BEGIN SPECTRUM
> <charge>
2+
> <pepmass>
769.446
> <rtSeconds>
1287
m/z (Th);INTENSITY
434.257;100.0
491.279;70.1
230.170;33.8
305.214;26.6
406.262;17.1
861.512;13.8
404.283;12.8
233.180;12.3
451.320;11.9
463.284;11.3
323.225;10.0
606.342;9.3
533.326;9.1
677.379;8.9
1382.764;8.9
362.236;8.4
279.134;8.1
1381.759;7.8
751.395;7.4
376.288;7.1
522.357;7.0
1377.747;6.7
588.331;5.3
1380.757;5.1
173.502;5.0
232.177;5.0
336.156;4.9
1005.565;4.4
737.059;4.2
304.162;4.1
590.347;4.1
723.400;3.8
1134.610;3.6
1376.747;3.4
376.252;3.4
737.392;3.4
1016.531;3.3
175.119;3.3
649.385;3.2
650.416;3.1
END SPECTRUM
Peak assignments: cleaved tag (305.21), y5 (861.51), b1 (404.28), y1 (451.32), b2 (533.33), b4 (677.38), a1 (376.29), y2 (522.36), y7 (1005.57), b3 (590.35), y8 (1134.61), b7 (1016.53), a4 (649.39), y3 (650.42)
Peptide call: [TMTpro]-VEGSPNQAK[TMTpro] (99%)
Mods: a TMTpro tag on the N-terminus and a TMTpro tag on K9
Molecular formula: C54[13C]14H114N14[15N]4O21
Backbone bonds with an ion: 7 of 8
From protein: Ribosome-binding protein 1 (Rrbp1, F1M853)
Residues: 632-640
Species: Rattus norvegicus
Measured neutral mass: 1536.877 Da

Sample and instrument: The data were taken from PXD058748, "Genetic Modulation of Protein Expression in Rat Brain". The sample derives from Rattus norvegicus. The sample: material: whole brain. The protease used was trypsin. Fragmentation was carried out by HCD, with Orbitrap Fusion as the instrument.